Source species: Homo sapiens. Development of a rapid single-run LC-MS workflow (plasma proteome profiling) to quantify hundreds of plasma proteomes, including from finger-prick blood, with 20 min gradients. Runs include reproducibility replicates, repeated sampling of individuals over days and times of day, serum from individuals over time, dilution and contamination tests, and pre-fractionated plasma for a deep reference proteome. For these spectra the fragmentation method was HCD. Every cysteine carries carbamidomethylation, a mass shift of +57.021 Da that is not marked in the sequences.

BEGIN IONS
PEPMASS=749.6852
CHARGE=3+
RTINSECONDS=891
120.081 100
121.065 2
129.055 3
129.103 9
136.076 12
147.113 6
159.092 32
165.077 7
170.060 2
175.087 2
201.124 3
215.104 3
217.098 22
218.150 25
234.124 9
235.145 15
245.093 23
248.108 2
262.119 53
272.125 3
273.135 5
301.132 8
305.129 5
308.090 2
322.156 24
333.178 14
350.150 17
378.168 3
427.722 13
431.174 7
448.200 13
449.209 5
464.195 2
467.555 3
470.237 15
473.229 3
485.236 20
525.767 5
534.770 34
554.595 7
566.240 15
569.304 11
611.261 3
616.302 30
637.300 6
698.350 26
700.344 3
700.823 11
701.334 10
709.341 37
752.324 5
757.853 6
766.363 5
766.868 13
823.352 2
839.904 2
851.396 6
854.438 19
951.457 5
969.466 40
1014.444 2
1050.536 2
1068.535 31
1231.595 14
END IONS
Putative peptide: DPEVQFNWYVDGVEVHN[Deamidated]AK
Est. probability: 99%
Calculated monoisotopic mass: 2246.0280 Da
Precursor error: +2.6 ppm
Explained intensity: 79%
Bond coverage: 13 of 18
Neutral mass: 2246.034 Da
Order taken from the database: D1-Q5, G12-V13
Peaks accounted for:
mz,ion
120.08,imm F
129.10,y1-H2O
136.08,imm Y
147.11,y1
159.09,imm W
201.12,y2-NH3
215.10,VD internal
218.15,y2
234.12,FN-CO internal
262.12,FN internal
272.13,VDG internal
273.14,NW-CO internal
301.13,NW internal
322.16,WY-CO internal
333.18,y3
350.15,WY internal
378.17,YVD internal
427.72,y8++
448.20,FNW internal
464.20,NWY internal
470.24,y4
485.24,y9++
525.77,y10-H2O++
534.77,y10++
569.30,y5
611.26,FNWY internal
616.30,y11++
698.35,y6
700.82,y12-NH3++
709.34,y12++
757.85,y13-NH3++
766.36,y13++
839.90,y14++
854.44,y8
951.46,y9-H2O
969.47,y9
1068.54,y10
1231.60,y11